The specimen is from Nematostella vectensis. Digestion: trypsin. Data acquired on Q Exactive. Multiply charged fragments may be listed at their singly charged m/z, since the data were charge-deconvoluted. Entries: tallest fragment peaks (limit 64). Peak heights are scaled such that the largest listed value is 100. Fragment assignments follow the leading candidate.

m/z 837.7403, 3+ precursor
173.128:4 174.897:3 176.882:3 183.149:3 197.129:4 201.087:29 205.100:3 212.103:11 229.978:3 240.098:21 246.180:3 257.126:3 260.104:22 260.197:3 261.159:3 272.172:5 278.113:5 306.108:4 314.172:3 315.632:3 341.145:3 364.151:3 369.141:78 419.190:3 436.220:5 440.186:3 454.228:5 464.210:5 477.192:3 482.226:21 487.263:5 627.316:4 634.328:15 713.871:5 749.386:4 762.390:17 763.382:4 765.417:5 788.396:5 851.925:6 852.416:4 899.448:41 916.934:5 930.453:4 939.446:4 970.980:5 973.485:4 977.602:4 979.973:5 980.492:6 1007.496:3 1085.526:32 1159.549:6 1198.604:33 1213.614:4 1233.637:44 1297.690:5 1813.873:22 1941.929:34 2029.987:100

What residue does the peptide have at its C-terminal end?
Arginine, R.

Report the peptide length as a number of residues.
The peptide is 22 residues long.

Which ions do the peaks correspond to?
{"201.087": "int. AE", "212.103": "a3", "240.098": "b3", "257.126": "int. QQ", "272.172": "y2", "314.172": "int. AEI", "341.145": "a4", "369.141": "b4", "454.228": "a5", "464.210": "b5-H2O", "482.226": "b5", "487.263": "y5", "634.328": "y6", "713.871": "y12^2+", "762.390": "y7", "851.925": "y14^2+", "899.448": "y8", "939.446": "b16^2+", "970.980": "y16-H2O^2+", "979.973": "y16^2+", "1085.526": "y9", "1198.604": "y10", "1297.690": "y11", "1813.873": "y15-NH3", "1941.929": "y16-NH3", "2029.987": "y17"}

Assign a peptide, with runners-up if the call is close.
{"(-17.03)-QGAEIAQQEFEVLWHQFGGTPR": "99%"}

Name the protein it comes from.
Uncharacterized protein (NEMVEDRAFT_v1g171362, A7SJR5), residues 1196 to 1217.

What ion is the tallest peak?
The signal at m/z 2029.987 corresponds to y17, namely the last 17 residues (AQQEFEVLWHQFGGTPR), charge 1+.